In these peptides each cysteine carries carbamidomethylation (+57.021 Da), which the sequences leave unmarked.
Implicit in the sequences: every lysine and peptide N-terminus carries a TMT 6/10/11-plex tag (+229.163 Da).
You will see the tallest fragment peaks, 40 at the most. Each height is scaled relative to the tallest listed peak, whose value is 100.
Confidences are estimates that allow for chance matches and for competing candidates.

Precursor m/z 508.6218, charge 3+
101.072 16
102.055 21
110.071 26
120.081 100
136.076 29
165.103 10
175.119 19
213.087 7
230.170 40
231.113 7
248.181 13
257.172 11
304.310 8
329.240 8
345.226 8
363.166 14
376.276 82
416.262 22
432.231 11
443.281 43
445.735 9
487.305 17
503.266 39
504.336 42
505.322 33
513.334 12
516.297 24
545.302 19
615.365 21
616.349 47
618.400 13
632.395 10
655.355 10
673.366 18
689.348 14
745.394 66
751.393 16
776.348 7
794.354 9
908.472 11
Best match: SDALEFQQK, 99%
Modified residues: only the fixed ones; Molecular formula: C62[13C]8H112N14[15N]2O21; Error: +2.5 ppm; Explained intensity: 55%; Cleavages seen: 7 of 8; Organism: Rattus norvegicus; Neutral mass: 1522.844 Da
Peak labels:
376.28 → y1
504.34 → y2
632.40 → y3
432.23 → b2
503.27 → b3
616.35 → b4
745.39 → b5
487.31 → y2-NH3
615.37 → y3-NH3
101.07 → imm(Q)
102.06 → imm(E)
120.08 → imm(F)
230.17 → tag ion

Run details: This sample is of Rattus norvegicus origin. The protease used was trypsin. Tandem mass spectra were obtained on Q Exactive HF by means of HCD fragmentation.